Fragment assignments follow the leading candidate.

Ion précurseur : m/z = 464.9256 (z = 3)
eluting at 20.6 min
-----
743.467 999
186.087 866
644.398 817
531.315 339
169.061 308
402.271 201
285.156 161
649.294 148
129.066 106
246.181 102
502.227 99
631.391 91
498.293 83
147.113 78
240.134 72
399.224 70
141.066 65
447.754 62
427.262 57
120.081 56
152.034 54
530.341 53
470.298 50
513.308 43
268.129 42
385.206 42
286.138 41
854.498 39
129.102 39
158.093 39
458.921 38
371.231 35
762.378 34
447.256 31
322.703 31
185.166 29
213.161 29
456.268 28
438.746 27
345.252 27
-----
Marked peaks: 120.08 -> F immonium; 158.09 -> y1-NH3+; 458.92 -> p-H2O+++; 502.23 -> b4+; 530.34 -> y4+; 631.39 -> y5+; 649.29 -> b5+; 762.38 -> b6+
First choice: RTDEFLTNLKR
ID confidence: fairly confident, 90%
Share of listed intensity explained: 10% | Backbone bonds with an ion: 4 of 10 | Species: Cellulophaga lytica | Measured neutral mass: 1391.755 Da
Probably mixed in: GQVLEGVVK [z=2] - 147.11 -> y1+; 186.09 -> b2+; 246.18 -> y2+; 285.16 -> b3+; 345.25 -> y3+; 402.27 -> y4+; 531.32 -> y5+; 644.40 -> y6+; 743.47 -> y7+

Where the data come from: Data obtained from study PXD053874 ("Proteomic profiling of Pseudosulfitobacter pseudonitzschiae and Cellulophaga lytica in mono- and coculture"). The study covers Cellulophaga lytica and Pseudosulfitobacter pseudonitzschiae. Sample conditions: material: cells from agar colonies; medium: RMAR agar (1.2% agar). The digesting enzyme was trypsin. Measured on Orbitrap Exploris 480 (HCD).